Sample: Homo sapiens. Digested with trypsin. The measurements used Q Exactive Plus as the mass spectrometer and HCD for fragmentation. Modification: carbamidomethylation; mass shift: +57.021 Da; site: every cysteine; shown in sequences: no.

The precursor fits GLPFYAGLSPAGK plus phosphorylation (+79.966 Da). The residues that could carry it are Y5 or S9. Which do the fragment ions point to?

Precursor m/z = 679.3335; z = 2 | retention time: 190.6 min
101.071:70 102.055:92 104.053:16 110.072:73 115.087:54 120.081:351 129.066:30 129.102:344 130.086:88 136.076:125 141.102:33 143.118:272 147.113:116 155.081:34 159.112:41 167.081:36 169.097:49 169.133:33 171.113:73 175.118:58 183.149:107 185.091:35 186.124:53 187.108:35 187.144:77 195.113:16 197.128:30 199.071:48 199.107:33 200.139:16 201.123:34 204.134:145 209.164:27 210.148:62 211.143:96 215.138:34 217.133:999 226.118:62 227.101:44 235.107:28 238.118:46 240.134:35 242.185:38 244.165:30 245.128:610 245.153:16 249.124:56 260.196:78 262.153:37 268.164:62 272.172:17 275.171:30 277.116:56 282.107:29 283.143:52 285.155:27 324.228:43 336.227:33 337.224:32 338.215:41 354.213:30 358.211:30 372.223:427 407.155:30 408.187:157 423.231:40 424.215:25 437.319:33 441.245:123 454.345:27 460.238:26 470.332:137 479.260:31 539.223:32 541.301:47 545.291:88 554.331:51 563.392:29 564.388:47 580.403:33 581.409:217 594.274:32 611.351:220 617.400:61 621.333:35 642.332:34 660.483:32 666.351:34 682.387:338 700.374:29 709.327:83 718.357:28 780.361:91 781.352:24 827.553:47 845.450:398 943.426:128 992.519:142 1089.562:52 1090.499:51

With the modification at S9, the peptide reads GLPFYAGLS[Phospho]PAGK. Ion evidence (y5 at 539.223, y7 at 709.327 and y8 at 780.361) fits S9, not Y5.

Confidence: 0.99
Assignments: internal AG-CO = 101.071 | F immonium = 120.081 | internal AG = 129.066 | y1-H2O = 129.102 | y1-NH3 = 130.086 | Y immonium = 136.076 | internal PA-CO = 141.102 | a2 = 143.118 | y1 = 147.113 | internal PA = 169.097 | b2 = 171.113 | internal LP-CO = 183.149 | y2-H2O = 186.124 | y2-NH3 = 187.108 | y2 = 204.134 | internal LP = 211.143 | internal PF-CO = 217.133 | internal PAG = 226.118 | internal YA = 235.107 | internal PF = 245.128 | b3 = 268.164 | y3 = 275.171 | y4-H2O = 354.213 | internal LPF = 358.211 | y4 = 372.223 | y9-H3PO4 2+ = 423.231 | y5-H3PO4 = 441.245 | y5 = 539.223 | y11-H3PO4 2+ = 545.291 | y6-H3PO4 = 554.331 | y11 2+ = 594.274 | y7-H3PO4 = 611.351 | y8-H3PO4 = 682.387 | y7 = 709.327 | y8 = 780.361 | y9-H3PO4 = 845.450 | y9 = 943.426 | y10-H3PO4 = 992.519 | y11-H3PO4 = 1089.562 | y10 = 1090.499